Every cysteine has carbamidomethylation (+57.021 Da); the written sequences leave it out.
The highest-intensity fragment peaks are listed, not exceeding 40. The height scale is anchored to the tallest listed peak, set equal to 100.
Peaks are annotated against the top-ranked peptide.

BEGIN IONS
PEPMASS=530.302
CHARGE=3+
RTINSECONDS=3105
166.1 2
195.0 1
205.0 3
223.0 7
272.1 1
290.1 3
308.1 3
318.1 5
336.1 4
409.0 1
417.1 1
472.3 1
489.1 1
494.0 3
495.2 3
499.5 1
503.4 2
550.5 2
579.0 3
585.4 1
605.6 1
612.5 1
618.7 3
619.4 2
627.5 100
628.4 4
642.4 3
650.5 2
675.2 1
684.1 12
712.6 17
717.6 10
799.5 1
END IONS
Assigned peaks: 494.0 y9++, 579.0 y11++, 627.5 y12++, 684.1 y13++, 712.6 y14++, 223.0 b2+, 336.1 b3+, 205.0 b2-H2O+, 318.1 b3-H2O+, 642.4 b7-H2O+, 308.1 a3+
Peptide: [+27.9949]-HGLPGIGLSTSLRPR
Confidence: 85%
Competing matches: another sequence or form (15%)
Mods: formylation on the N-terminus
Monoisotopic mass: 1587.8845 Da
Explained intensity: 77%
Bond coverage: 5 of 14
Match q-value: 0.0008
Precursor neutral mass: 1587.884 Da
Residues whose order the peaks leave open: G5-I6, G7-R15

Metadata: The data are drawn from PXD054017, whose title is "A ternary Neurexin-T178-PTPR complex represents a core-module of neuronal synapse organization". Species listed for the study: Mus musculus and Rattus norvegicus. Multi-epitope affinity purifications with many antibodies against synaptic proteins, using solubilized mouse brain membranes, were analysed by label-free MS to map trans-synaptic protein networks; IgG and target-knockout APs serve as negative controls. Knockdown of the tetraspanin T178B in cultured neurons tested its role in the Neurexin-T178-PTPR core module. Enzyme used for proteolysis: trypsin. The fragment scans are low resolution (about ±0.5 m/z).